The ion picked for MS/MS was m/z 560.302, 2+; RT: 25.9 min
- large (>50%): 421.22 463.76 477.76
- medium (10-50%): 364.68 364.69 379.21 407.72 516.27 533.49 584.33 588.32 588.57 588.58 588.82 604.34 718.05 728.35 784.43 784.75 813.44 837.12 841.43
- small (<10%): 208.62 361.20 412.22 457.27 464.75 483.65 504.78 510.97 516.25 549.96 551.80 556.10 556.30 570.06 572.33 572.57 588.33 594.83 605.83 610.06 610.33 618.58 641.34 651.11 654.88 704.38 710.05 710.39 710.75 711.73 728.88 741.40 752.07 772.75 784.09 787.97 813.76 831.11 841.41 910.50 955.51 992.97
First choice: [Acetyl]-AKHHPDLIF
Assignment confidence: 0.99
Close rivals: -
Monoisotopic mass: 1118.5873 Da; Backbone bonds with an ion: 5 of 8; Taxon: Mus musculus; Stretches of unproven order: A1-H3, P5-D6
Annotation: 361.20: b3-H2O, 364.68: b6++, 379.21: b3, 412.22: b7-H2O++, 421.22: b7++, 477.76: b8++, 516.27: b4, 604.34: y5, 728.35: b6, 741.40: y6, 813.44: a7, 841.43: b7

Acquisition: The sample analysed here came from Mus musculus. The sample: material: liver; extract: endogenous peptide extract. The samples were not digested with a protease. Instrument used: timsTOF HT.